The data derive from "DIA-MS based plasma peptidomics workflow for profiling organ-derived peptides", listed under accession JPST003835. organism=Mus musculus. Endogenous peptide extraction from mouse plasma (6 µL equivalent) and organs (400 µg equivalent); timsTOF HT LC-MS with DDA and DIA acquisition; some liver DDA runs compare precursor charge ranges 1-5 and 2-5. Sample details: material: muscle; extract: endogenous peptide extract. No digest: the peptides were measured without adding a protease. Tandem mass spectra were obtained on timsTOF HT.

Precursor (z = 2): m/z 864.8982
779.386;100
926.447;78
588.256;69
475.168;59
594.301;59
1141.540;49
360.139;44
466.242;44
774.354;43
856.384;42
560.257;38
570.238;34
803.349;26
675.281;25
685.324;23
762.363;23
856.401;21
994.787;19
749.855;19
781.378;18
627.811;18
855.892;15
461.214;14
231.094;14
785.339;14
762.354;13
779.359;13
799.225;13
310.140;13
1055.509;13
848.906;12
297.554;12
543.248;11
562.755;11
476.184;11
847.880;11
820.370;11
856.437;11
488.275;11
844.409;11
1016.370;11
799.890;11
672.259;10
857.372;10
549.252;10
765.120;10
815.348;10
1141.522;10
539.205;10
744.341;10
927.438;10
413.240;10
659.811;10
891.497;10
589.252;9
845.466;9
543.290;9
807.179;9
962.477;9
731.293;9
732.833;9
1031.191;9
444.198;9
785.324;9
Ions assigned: {"y(2) +QY": 310.140, "y(3) +R": 466.242, "y(4) +Q": 594.301, "y(6) +GQ": 779.386, "y(7) +F": 926.447, "y(9) +SQ": 1141.540, "y(10)++ +L": 627.811, "y(11)++ +D": 685.324, "y(12)++ +E": 749.855, "b(2) +TE": 231.094, "b(3) +E": 360.139, "b(4) +D": 475.168, "b(5) +L": 588.256, "b(6) +S": 675.281, "b(7) +Q": 803.349, "b(13)++": 774.354, "y(6)-NH3": 762.354, "y(9)-NH3++": 562.755, "b(5)-H2O": 570.238, "b(7)-H2O": 785.324, "a(5)": 560.257, "parent-H2O++": 855.892, "parent-NH3++": 856.384, "int QFGQ": 461.214, "parent-H2O++ isotope": 856.401}
Peptide call: TEEDLSQFGQQRQY (confidence 0.99)
Mods: none
Calculated mass: 1727.7751 Da
Precursor mass error: +3.9 ppm
Observed mass: 1727.782 Da